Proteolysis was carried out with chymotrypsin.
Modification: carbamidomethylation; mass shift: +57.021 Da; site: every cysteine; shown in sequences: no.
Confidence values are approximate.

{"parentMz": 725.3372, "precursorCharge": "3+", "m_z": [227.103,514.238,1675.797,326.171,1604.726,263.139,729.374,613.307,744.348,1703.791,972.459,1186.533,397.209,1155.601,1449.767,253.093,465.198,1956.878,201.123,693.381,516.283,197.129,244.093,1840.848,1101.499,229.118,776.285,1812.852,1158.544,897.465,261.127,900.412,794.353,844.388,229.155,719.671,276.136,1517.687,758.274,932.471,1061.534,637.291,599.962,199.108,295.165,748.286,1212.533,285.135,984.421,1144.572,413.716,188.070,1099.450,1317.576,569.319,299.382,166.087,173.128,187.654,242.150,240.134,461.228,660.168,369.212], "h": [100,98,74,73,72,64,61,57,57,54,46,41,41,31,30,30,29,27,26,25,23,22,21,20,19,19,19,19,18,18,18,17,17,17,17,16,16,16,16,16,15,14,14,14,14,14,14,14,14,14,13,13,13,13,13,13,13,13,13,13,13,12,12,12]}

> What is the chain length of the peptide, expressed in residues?
It contains 19 residues.

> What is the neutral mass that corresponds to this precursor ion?
Result 2172.990 Da; calc: (m/z − 1.00728) × 3.

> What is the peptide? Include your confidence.
RGANDVMLDEMERSVHDSL
Est. probability: 99%

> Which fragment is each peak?
y2-H2O: 201.123
b5: 514.238
b6: 613.307
b7: 744.348
b14-NH3++: 794.353
b9: 972.459
b10: 1101.499
y11: 1317.576
b13: 1517.687
b14: 1604.726
a15: 1675.797
b15: 1703.791
a16: 1812.852
b16: 1840.848

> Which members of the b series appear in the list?
b5, b6, b7, b9, b10, b13, b14, b15 and b16.

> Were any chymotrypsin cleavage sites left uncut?
Total missed: 1 (after L8).

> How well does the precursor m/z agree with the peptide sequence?
Theoretical m/z = 725.3370, thus error = +0.3 ppm.

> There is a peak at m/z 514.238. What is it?
The ion b5 accounts for m/z 514.238: the first 5 residues (RGAND), charge 1+.